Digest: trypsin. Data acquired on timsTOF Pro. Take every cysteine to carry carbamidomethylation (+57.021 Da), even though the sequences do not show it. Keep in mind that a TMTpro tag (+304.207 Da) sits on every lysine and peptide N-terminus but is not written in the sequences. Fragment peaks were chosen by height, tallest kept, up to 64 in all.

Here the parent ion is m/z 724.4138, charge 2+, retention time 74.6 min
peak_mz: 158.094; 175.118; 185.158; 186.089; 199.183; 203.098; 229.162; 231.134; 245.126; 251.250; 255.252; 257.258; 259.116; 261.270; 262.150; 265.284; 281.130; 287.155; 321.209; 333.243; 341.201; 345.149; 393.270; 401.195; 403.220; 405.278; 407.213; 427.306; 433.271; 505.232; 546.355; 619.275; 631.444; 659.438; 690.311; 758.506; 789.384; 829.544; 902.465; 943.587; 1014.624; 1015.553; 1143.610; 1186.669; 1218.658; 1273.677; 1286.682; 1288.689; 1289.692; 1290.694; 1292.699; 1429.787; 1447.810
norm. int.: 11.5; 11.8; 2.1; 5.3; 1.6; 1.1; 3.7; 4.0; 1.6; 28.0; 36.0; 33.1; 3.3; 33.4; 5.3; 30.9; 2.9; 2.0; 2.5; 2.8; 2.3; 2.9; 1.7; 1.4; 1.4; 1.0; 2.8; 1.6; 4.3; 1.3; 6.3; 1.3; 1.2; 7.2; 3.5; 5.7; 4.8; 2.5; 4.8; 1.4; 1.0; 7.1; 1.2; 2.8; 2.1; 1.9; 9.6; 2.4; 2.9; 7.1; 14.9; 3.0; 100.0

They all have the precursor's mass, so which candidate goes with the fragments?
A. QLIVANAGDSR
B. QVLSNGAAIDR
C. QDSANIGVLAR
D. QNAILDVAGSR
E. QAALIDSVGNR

A - QLIVANAGDSR.

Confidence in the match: secure, 99%
Assignments: y1-NH3 = 158.094; y1 = 175.118; y2-NH3 = 245.126; y2 = 262.150; a1 = 405.278; b1 = 433.271; y5 = 505.232; b2 = 546.355; y6 = 619.275; a3 = 631.444; b3 = 659.438; y7 = 690.311; b4 = 758.506; y8 = 789.384; b5 = 829.544; y9 = 902.465; b6 = 943.587; b7 = 1014.624; y10 = 1015.553; b9 = 1186.669; prec = 1447.810